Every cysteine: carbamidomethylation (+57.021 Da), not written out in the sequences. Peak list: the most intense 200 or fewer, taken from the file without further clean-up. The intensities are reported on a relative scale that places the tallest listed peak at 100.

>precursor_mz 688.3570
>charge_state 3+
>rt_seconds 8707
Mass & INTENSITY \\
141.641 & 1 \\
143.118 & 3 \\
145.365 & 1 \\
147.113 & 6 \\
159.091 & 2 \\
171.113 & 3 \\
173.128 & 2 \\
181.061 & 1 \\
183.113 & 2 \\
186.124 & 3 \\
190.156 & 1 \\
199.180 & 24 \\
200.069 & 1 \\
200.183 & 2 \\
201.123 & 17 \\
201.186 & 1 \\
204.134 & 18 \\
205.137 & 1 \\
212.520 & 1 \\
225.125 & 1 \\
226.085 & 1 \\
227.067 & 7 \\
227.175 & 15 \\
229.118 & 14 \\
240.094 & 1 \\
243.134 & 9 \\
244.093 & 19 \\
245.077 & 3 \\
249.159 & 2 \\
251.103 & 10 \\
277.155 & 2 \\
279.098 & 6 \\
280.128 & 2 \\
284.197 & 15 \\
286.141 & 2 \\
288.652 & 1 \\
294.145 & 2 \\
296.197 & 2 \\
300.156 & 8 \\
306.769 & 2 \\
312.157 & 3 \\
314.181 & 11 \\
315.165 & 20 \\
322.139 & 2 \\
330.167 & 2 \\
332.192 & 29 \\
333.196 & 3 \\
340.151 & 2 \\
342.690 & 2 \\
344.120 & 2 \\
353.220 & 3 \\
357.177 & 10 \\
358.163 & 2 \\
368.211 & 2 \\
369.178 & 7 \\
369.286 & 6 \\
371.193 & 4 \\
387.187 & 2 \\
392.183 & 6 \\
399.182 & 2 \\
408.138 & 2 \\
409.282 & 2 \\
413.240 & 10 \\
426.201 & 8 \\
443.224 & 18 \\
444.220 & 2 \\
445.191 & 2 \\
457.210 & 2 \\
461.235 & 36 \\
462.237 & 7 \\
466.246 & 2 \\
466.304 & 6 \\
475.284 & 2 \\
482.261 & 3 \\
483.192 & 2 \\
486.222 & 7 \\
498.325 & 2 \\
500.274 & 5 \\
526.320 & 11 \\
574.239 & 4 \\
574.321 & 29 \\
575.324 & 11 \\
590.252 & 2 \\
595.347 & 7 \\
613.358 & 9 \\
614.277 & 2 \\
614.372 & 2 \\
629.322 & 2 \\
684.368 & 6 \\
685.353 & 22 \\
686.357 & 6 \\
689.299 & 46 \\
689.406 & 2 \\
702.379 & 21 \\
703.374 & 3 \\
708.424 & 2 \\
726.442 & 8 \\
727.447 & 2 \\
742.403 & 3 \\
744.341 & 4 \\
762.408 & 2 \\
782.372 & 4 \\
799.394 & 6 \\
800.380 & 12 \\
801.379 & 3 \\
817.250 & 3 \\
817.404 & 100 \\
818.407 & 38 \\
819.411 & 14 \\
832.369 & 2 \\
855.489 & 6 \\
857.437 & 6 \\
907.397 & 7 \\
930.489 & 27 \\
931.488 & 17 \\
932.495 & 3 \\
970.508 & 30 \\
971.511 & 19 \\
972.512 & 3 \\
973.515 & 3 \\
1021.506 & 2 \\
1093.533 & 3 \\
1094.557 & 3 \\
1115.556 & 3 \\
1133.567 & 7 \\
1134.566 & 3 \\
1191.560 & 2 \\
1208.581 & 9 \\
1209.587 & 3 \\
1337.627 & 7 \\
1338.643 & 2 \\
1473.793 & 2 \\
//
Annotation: int LG-CO = 143.118 | y1 = 147.113 | int LG = 171.113 | int SL-CO = 173.128 | int SL-H2O = 183.113 | y2-H2O = 186.124 | a2 = 199.180 | a2 M+1 = 200.183 | int SL = 201.123 | y2 = 204.134 | y2 M+1 = 205.137 | int LE-H2O = 225.125 | int ED-H2O = 227.067 | b2 = 227.175 | int ID = 229.118 | int LE = 243.134 | int DQ = 244.093 | int ED = 245.077 | int YI-CO = 249.159 | int DY-CO = 251.103 | int YI = 277.155 | int DY = 279.098 | b3 = 284.197 | int GLE = 300.156 | int LES-H2O = 312.157 | y3-H2O = 314.181 | y3-NH3 = 315.165 | int LES = 330.167 | y3 = 332.192 | y3 M+1 = 333.196 | int LED-H2O = 340.151 | y6-H2O^2 = 342.690 | int IDQ = 357.177 | int LED = 358.163 | int QLE = 371.193 | int GLES = 387.187 | int DYI = 392.183 | int EDY = 408.138 | int LGLE = 413.240 | y4-H2O = 443.224 | int SLED = 445.191 | y4 = 461.235 | y4 M+1 = 462.237 | int DQLE = 486.222 | a5 = 498.325 | b5 = 526.320 | y5 = 574.321 | y5 M+1 = 575.324 | b6-H2O = 595.347 | b6 = 613.358 | y6-H2O = 684.368 | y6-NH3 = 685.353 | y6-NH3 M+1 = 686.357 | y6 = 702.379 | b7-H2O = 708.424 | b7 = 726.442 | b7 M+1 = 727.447 | y7-H2O = 799.394 | y7-NH3 = 800.380 | y7-NH3 M+1 = 801.379 | y7 = 817.404 | y7 M+1 = 818.407 | y7 M+2 = 819.411 | b8 = 855.489 | y8 = 930.489 | y8 M+1 = 931.488 | y8 M+2 = 932.495 | b9 = 970.508 | b9 M+1 = 971.511 | b9 M+2 = 972.512 | b9 M+3 = 973.515 | b10-H2O = 1115.556 | b10 = 1133.567 | b10 M+1 = 1134.566 | y10-NH3 = 1191.560 | y10 = 1208.581 | y10 M+1 = 1209.587 | y11 = 1337.627
Peptide call: LLGLESLEDYIDQLEQGK - near certain
Modifications: none
Backbone bonds with an ion: 15 of 17
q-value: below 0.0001
Source protein: protein-glutamate O-methyltransferase (cheR, Q6MJE8)
Location: 46-63
Organism: Bdellovibrio bacteriovorus
Neutral mass: 2062.049 Da
Order not shown by the fragments: L4-E5

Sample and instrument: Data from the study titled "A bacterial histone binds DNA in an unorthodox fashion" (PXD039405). Digestion was done with trypsin. Fragment ions were generated by HCD.